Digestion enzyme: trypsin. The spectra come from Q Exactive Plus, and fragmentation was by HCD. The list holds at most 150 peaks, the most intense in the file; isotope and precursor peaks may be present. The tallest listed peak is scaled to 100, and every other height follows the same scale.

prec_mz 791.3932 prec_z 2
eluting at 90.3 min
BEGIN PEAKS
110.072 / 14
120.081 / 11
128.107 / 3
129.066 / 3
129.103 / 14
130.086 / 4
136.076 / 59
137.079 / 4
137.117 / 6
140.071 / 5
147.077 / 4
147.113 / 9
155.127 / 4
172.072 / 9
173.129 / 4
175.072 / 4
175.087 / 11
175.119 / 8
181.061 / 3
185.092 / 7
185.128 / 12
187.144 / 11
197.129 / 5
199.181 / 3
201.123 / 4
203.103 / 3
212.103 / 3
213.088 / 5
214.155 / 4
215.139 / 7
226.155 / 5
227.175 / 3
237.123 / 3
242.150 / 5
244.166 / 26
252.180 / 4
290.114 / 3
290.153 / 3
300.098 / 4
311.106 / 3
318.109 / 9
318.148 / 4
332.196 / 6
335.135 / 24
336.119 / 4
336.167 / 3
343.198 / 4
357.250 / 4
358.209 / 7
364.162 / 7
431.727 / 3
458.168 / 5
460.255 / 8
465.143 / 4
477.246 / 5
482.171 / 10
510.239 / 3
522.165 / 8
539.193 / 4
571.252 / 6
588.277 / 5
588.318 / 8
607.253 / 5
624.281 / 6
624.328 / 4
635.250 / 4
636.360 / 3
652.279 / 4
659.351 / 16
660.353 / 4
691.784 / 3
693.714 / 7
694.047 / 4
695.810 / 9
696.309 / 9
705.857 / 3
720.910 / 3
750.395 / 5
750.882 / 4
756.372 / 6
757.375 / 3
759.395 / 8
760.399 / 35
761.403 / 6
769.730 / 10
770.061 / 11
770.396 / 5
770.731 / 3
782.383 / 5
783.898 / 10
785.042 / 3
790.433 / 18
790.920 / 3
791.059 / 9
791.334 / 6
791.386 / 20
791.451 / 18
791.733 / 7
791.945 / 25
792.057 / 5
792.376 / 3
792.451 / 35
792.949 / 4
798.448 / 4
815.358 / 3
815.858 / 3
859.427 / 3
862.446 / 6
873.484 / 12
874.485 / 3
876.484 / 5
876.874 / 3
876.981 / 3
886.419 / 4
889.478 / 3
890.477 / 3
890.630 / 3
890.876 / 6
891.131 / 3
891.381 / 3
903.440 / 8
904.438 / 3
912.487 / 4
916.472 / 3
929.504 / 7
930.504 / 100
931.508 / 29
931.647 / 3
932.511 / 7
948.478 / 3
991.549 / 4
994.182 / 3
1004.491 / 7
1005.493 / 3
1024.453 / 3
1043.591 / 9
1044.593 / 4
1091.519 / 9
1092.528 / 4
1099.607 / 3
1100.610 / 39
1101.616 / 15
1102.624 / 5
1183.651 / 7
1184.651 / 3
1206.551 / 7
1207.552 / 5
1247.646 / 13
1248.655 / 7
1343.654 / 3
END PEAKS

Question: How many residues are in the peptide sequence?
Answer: Its length is 14 residues.

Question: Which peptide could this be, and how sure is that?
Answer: NGYM[Oxidation]GIGLTAQQFR[Label:13C(6)15N(4)] [99%]

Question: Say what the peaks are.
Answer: 120.081 [imm. F], 136.076 [imm. Y], 137.079 [imm. Y iso1], 172.072 [b_2], 185.128 [y_1], 187.144 [internal-LT-28], 197.129 [internal-LT-18], 215.139 [internal-LT], 311.106 [internal-YM[Oxidation]], 318.109 [b_3-17], 318.148 [internal-M[Oxidation]GI], 332.196 [y_2], 335.135 [b_3], 343.198 [internal-GLTA], 460.255 [y_3], 465.143 [b_4-17], 482.171 [b_4], 522.165 [b_5-17], 539.193 [b_5], 588.277 [b_6-64], 588.318 [y_4], 624.281 [a_6], 624.328 [y_11^2+], 635.250 [b_6-17], 652.279 [b_6], 659.351 [y_5], 660.353 [y_5 iso1], 705.857 [y_12^2+], 759.395 [prec-64^2+], 760.399 [y_6], 761.403 [y_6 iso1], 782.383 [prec-18^2+], 791.386 [prec^2+], 859.427 [b_9-64], 873.484 [y_7], 874.485 [y_7 iso1], 912.487 [y_8-18], 930.504 [y_8], 931.508 [y_8 iso1], 932.511 [y_8 iso2], 1043.591 [y_9], 1044.593 [y_9 iso1], 1100.610 [y_10], 1101.616 [y_10 iso1], 1102.624 [y_10 iso2], 1183.651 [y_11-64], 1184.651 [y_11-64 iso1], 1247.646 [y_11], 1248.655 [y_11 iso1]

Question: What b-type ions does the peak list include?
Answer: b2, b3, b4, b5 and b6.

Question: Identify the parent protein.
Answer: Ran-binding proteins 9/10 homolog (RanBPM, Q4Z8K6), residues 480 to 493; it is shared, with other genes numbering 2.

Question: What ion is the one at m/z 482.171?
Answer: At m/z 482.171: b_4, corresponding to the first 4 residues (NGYM), charge 1+.